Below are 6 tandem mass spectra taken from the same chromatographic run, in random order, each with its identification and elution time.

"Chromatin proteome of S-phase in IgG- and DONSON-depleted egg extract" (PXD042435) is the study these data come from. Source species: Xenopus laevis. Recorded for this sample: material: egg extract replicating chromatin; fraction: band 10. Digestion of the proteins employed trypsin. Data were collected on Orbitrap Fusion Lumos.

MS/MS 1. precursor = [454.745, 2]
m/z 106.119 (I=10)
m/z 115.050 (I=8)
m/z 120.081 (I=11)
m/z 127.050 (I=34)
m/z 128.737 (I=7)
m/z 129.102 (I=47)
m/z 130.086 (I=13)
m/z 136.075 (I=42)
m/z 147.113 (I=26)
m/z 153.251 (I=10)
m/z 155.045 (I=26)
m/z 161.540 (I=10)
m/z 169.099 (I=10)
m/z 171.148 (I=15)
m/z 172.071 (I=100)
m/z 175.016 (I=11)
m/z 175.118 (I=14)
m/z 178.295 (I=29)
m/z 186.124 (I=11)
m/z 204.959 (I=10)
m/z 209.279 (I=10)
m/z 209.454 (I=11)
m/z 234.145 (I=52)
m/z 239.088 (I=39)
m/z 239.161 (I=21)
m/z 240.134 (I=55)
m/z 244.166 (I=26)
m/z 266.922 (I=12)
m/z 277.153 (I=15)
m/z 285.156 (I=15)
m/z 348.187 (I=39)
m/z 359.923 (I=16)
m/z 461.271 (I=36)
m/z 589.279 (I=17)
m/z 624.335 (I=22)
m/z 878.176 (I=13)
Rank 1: GNLYLNSK - secure
Assigned peaks: 129.10 is y1-H2O; 130.09 is y1-NH3; 136.08 is immonium Y; 147.11 is y1; 155.05 is b2-NH3; 172.07 is b2; 234.15 is y2; 277.15 is int. LY; 285.16 is b3; 348.19 is y3; 461.27 is y4; 624.34 is y5
RT: 15.4 min

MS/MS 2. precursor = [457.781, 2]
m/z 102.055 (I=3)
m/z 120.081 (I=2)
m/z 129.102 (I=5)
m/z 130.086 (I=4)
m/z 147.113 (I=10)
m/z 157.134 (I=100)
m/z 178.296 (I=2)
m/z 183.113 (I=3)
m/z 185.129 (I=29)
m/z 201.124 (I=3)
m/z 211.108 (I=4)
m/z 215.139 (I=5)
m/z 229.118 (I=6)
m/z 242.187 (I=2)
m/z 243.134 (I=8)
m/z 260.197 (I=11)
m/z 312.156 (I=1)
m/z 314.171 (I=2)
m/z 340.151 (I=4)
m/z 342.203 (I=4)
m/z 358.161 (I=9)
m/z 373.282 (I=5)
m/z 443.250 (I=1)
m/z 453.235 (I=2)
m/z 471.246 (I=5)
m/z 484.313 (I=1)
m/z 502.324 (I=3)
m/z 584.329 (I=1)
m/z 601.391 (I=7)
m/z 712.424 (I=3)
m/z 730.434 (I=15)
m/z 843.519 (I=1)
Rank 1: ALEVELLK - secure
Assigned peaks: 102.06 is immonium E; 129.10 is y1-H2O; 130.09 is y1-NH3; 147.11 is y1; 157.13 is a2; 185.13 is b2; 201.12 is int. EV-CO; 211.11 is int. EV-H2O; 215.14 is int. LE-CO; 229.12 is int. EV; 242.19 is y2-H2O; 243.13 is int. LE; 260.20 is y2; 314.17 is b3; 340.15 is int. EVE-H2O; 342.20 is int. LEV; 358.16 is int. EVE; 373.28 is y3; 471.25 is int. LEVE; 484.31 is y4-H2O; 502.32 is y4; 601.39 is y5; 712.42 is y6-H2O; 730.43 is y6; 843.52 is y7
RT: 22.7 min

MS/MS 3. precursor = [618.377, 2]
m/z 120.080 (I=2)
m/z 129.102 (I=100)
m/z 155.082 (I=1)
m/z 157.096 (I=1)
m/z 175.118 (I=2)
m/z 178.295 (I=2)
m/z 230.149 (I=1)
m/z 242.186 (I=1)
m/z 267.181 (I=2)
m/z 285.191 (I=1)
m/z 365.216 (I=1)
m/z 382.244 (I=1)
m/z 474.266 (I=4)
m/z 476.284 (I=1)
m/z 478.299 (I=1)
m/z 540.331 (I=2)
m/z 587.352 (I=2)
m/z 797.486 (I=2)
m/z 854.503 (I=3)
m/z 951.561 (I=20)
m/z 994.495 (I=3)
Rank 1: GVKPGPILPTTR - secure
Assigned peaks: 129.10 is a2; 155.08 is int. PG; 157.10 is b2; 175.12 is y1; 267.18 is b3-H2O; 285.19 is b3; 365.22 is b4-NH3; 382.24 is b4; 474.27 is y4; 476.28 is y9(2+); 478.30 is int. PGPIL; 540.33 is y10(2+); 587.35 is y5; 797.49 is y7; 854.50 is y8; 951.56 is y9
RT: 17.5 min

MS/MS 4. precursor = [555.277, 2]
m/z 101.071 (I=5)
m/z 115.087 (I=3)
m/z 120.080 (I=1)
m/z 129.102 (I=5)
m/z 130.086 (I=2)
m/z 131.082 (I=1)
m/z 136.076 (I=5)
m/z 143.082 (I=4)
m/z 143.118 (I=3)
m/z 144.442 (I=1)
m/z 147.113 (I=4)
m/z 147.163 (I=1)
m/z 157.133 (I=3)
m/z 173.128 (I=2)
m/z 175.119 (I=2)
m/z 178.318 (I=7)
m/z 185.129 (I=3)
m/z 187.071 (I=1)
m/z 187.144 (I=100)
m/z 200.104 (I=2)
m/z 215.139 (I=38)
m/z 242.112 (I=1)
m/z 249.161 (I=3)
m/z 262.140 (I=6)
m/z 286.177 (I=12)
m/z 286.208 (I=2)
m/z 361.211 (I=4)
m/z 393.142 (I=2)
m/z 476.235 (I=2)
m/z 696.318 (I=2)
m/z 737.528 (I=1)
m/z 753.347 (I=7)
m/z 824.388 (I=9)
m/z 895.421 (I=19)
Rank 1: TLAAGGYDVDK - secure
Assigned peaks: 115.09 is int. AA-CO; 129.10 is y1-H2O; 130.09 is y1-NH3; 136.08 is immonium Y; 143.08 is int. AA; 147.11 is y1; 157.13 is int. LA-CO; 185.13 is int. LA; 187.14 is a2; 200.10 is int. AAG; 215.14 is b2; 262.14 is y2; 286.18 is b3; 361.21 is y3; 393.14 is int. GGYD; 476.24 is y4; 696.32 is y6; 753.35 is y7; 824.39 is y8; 895.42 is y9
RT: 16.3 min

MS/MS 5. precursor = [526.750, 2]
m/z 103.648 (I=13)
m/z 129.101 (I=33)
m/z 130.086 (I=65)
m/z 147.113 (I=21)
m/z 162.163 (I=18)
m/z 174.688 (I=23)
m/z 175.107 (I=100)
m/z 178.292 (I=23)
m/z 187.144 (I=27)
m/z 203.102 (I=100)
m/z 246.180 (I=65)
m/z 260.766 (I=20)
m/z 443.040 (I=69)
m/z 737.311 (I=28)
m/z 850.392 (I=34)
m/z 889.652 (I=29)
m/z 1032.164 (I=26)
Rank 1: TTINM[Oxidation]DDVK - secure
Assigned peaks: 129.10 is y1-H2O; 130.09 is y1-NH3; 147.11 is y1; 175.11 is a2; 203.10 is b2; 246.18 is y2; 737.31 is y6; 850.39 is y7
RT: 13.8 min

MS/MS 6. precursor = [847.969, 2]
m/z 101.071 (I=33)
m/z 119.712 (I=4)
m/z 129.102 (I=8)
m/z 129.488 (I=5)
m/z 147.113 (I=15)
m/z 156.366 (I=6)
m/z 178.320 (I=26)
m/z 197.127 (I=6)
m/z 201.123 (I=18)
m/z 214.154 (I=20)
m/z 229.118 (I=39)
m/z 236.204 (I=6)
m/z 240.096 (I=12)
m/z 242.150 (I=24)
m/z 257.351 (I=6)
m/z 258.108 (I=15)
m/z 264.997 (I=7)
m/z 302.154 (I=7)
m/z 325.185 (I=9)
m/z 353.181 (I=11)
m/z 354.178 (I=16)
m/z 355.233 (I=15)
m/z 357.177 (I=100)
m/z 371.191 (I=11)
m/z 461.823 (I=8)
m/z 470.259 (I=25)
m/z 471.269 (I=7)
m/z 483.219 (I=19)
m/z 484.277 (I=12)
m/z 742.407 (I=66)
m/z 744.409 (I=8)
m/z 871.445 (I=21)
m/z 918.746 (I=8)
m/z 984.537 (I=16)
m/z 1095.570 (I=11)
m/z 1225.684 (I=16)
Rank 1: VEQILQLEPQQELK - secure
Assigned peaks: 101.07 is immonium Q; 129.10 is y1-H2O; 147.11 is y1; 201.12 is a2; 214.15 is int. QI-CO; 229.12 is b2; 240.10 is int. EQ-H2O; 242.15 is int. QI; 258.11 is int. EQ; 353.18 is int. EQI-H2O; 354.18 is int. PQQ; 355.23 is int. QIL; 357.18 is b3; 371.19 is int. EQI; 470.26 is b4; 483.22 is int. EPQQ; 484.28 is int. EQIL; 742.41 is y6; 871.45 is y7; 984.54 is y8; 1095.57 is y9-NH3; 1225.68 is y10
RT: 23.1 min